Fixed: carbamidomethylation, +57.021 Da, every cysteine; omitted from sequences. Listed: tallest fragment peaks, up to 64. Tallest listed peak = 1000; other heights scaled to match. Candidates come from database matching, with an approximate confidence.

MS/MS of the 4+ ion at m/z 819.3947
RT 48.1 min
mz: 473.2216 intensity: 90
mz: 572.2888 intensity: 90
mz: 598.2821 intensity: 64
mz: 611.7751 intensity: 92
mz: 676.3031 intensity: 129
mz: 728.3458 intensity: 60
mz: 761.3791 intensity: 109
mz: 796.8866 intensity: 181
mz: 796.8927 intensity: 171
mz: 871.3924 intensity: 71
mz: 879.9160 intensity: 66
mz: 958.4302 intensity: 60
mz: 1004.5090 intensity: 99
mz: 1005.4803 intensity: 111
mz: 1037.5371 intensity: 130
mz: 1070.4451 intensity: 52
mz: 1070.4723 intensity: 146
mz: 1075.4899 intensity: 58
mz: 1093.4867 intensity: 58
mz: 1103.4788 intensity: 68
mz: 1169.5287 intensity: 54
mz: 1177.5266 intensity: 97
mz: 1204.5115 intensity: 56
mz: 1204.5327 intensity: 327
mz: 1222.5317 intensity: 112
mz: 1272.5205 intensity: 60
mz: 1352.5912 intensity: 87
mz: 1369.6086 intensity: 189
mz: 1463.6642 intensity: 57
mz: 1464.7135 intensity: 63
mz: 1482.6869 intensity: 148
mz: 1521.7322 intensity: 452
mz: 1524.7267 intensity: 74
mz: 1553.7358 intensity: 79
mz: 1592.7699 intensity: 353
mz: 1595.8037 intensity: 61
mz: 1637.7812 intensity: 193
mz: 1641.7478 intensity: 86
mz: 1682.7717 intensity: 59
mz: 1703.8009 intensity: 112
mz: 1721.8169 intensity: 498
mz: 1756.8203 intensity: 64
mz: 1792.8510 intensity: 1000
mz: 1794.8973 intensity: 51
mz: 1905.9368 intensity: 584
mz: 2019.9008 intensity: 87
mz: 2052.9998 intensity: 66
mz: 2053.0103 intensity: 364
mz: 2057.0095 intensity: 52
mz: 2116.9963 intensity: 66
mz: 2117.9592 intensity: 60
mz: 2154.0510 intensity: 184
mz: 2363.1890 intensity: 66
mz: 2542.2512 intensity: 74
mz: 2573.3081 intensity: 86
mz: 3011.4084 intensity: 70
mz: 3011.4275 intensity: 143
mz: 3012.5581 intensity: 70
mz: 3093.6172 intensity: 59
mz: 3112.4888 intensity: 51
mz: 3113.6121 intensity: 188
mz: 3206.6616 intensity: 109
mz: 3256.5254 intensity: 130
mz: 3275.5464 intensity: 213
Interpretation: YVDLHNESYTFLAEAGEEHDRFEIVYK - strong, 90%
Chemical formula: C149H212N36O48
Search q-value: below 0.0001
Neutral mass: 3273.550 Da
Order not shown by the fragments: Y1-E7, E17-H19, D20-K27
Matched peaks: 598.2821 -> y15 3+, 611.7751 -> b10 2+, 676.3031 -> b11-H2O 2+, 761.3791 -> y12 2+, 796.8866 -> y13 2+, 871.3924 -> b7, 958.4302 -> b8, 1103.4788 -> b19 2+, 1204.5327 -> b10-H2O, 1222.5317 -> b10, 1352.5912 -> b11-NH3, 1369.6086 -> b11, 1464.7135 -> y11, 1482.6869 -> b12, 1521.7322 -> y12, 1553.7358 -> b13, 1592.7699 -> y13, 1637.7812 -> parent 2+, 1682.7717 -> b14, 1703.8009 -> y14-H2O, 1721.8169 -> y14, 1792.8510 -> y15, 1905.9368 -> y16, 2052.9998 -> y17, 2154.0510 -> y18

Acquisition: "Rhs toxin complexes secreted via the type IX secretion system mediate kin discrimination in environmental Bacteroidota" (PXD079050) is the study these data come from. The material is from Chryseobacterium nematophagum. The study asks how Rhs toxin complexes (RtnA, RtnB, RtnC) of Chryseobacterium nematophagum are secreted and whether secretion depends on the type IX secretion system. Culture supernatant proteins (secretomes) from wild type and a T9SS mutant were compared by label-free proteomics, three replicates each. The proteins underwent trypsin digestion. Tandem mass spectra were obtained on timsTOF HT.